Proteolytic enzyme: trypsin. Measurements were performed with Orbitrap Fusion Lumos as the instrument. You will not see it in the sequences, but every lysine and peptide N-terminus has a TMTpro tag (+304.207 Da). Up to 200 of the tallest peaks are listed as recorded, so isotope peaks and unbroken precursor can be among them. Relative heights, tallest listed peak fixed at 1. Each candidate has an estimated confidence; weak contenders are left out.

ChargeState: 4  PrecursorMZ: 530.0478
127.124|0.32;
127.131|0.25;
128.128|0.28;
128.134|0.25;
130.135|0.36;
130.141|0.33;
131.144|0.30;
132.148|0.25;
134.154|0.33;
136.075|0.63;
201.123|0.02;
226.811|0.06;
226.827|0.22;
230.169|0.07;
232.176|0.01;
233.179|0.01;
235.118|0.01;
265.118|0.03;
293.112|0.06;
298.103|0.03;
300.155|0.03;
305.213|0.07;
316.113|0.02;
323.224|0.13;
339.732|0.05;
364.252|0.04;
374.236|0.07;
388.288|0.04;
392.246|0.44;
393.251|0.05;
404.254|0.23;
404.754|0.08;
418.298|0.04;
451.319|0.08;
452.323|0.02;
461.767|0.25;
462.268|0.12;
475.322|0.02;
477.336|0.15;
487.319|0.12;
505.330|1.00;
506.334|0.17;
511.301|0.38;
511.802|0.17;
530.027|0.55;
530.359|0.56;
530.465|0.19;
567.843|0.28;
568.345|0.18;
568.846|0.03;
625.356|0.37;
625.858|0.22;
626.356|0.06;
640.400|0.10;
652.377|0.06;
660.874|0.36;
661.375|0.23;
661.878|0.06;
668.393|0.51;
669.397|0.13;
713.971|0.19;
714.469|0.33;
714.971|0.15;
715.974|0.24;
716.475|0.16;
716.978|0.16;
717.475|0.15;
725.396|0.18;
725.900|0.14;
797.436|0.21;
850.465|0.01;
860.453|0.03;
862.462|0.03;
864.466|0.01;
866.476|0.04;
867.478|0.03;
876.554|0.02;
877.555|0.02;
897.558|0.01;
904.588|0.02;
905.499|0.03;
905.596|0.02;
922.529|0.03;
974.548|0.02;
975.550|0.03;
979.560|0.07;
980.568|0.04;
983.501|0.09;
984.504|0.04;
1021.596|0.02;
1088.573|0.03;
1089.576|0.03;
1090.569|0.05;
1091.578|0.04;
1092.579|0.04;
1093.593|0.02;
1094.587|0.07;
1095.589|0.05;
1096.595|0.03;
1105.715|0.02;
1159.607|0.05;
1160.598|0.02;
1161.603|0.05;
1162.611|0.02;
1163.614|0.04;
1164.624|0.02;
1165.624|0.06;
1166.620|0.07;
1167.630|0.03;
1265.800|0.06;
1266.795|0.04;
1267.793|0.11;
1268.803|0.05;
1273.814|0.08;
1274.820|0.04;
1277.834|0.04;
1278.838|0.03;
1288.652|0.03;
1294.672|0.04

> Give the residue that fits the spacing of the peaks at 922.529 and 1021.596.
gap=99.067; residue=valine (V); residue mass=99.068

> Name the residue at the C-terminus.
The residue is arginine (R).

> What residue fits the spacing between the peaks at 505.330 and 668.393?
They sit 163.063 apart, and that matches tyrosine (Y) (residue mass 163.063).

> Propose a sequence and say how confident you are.
#1 SLYEADLVDEAKR (prob. 99%)

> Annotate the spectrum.
127.124 = tag reporter, 127.131 = tag reporter, 128.128 = tag reporter, 128.134 = tag reporter, 130.135 = tag reporter, 130.141 = tag reporter, 131.144 = tag reporter, 132.148 = tag reporter, 134.154 = tag reporter, 136.075 = immonium Y, 226.827 = y3+++, 265.118 = int(YE-CO), 293.112 = int(YE), 298.103 = int(EAD-H2O), 300.155 = int(ADL), 305.213 = whole tag, 316.113 = int(EAD), 339.732 = y3++, 364.252 = a1, 392.246 = b1, 393.251 = b1 isotope, 404.254 = y4++, 404.754 = y4++ isotope, 461.767 = y5++, 462.268 = y5++ isotope, 477.336 = a2, 487.319 = b2-H2O, 505.330 = b2, 506.334 = b2 isotope, 511.301 = y6++, 511.802 = y6++ isotope, 567.843 = y7++, 568.345 = y7++ isotope, 568.846 = y7++ 2nd isotope, 625.356 = y8++, 625.858 = y8++ isotope, 626.356 = y8++ 2nd isotope, 640.400 = a3, 660.874 = y9++, 661.375 = y9++ isotope, 661.878 = y9++ 2nd isotope, 668.393 = b3, 669.397 = b3 isotope, 725.396 = y10++, 725.900 = y10++ isotope, 797.436 = b4, 850.465 = b5-H2O, 905.499 = y5-NH3, 922.529 = y5, 983.501 = b6, 984.504 = b6 isotope, 1021.596 = y6

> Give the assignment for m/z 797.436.
m/z: 797.436 | Ion: b4 | Description: the first 4 residues (SLYE), charge 1+